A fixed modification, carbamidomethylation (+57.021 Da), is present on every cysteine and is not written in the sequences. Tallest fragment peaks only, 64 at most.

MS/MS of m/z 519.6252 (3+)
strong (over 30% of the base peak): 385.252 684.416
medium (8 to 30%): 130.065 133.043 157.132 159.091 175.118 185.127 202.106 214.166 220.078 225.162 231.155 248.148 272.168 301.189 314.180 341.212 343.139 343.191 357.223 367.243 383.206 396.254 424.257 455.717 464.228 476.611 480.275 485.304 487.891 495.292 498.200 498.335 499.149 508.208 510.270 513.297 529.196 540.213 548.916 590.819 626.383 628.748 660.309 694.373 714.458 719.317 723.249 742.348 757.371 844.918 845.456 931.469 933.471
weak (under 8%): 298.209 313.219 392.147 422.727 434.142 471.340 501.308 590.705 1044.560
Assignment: LAGVTALSCWLPLR (99%)
PTMs: only the fixed ones | Precursor error: -0.4 ppm | Share of listed intensity explained: 43% | Cleavages seen: 9 of 13 | Organism: Homo sapiens | Measured neutral mass: 1555.854 Da
Explained peaks: 175.118 y1; 385.252 y3; 498.335 y4; 684.416 y5; 422.727 y6^2+; 931.469 y7; 1044.560 y8; 185.127 b2; 341.212 b4; 513.297 b6; 626.383 b7; 367.243 y3-H2O; 424.257 b5-H2O; 495.292 b6-H2O; 157.132 a2; 313.219 a4; 485.304 a6; 133.043 imm. C(cam); 159.091 imm. W

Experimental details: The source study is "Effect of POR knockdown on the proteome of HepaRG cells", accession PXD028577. The sample under study is from Homo sapiens. Sample conditions: strain: HepaRG; material: differentiated HepaRG cells. The enzyme used for digestion was trypsin. The spectra were recorded on 6550 iFunnel Q-TOF LC/MS.